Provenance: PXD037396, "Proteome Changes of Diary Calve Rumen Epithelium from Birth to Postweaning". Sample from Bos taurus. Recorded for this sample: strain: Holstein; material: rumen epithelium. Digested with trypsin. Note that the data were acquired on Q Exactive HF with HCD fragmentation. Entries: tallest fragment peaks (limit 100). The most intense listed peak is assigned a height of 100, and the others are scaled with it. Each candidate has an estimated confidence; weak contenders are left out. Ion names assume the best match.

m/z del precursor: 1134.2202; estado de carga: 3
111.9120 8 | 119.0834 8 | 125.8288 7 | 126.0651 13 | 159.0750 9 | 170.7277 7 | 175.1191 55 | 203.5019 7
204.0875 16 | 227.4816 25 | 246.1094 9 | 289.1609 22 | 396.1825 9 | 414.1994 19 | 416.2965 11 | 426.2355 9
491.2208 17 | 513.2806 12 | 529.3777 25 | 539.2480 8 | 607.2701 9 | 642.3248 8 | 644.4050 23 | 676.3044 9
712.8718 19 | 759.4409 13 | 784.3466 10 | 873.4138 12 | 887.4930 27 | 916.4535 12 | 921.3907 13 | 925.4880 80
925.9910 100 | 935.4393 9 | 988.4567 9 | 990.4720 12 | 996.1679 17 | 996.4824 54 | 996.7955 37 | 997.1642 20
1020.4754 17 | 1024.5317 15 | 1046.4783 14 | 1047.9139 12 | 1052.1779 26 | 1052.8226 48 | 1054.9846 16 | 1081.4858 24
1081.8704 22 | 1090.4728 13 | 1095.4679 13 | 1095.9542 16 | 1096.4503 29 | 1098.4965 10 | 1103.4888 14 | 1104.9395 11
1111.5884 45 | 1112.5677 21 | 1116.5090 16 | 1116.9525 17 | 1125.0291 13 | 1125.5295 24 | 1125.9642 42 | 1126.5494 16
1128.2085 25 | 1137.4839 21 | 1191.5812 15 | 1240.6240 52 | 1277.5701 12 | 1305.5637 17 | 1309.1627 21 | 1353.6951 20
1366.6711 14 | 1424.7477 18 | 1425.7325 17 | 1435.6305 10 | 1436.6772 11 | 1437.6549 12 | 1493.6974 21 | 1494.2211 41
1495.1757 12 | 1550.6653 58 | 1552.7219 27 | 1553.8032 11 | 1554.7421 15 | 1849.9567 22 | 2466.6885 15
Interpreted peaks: 159.0750 b2, 175.1191 y1, 246.1094 b3, 396.1825 b5-18, 414.1994 b5, 416.2965 y3, 426.2355 int PSLQ, 529.3777 y4, 539.2480 int PAPSAD, 644.4050 y5, 712.8718 y12(2+), 759.4409 y6, 784.3466 b9, 887.4930 y7, 921.3907 b10, 925.4880 y16(2+), 925.9910 y16(2+)+i, 988.4567 b20(2+), 1020.4754 b11, 1052.1779 y29(3+), 1111.5884 y9, 1126.5494 y20(2+), 1128.2085 precursor-17(3+), 1240.6240 y10, 1277.5701 b13, 1353.6951 y11, 1424.7477 y12, 1435.6305 b15, 1436.6772 y26-17(2+), 1550.6653 b16, 1849.9567 y16
Peptide: TGSPAPSADHVQEASDPSLQALESHQDDILKR picked at isotope +1 (prob. 70%) or TGSPAPSADHVQEASDPSLQ(+0.98)ALESHQDDILKR (prob. 20%)
From protein: Aminoacyl tRNA synthase complex-interacting multifunctional protein 2 (AIMP2, Q0II26)
Position in protein: 34-65
Measured neutral mass: 3399.639 Da (M+1 peak)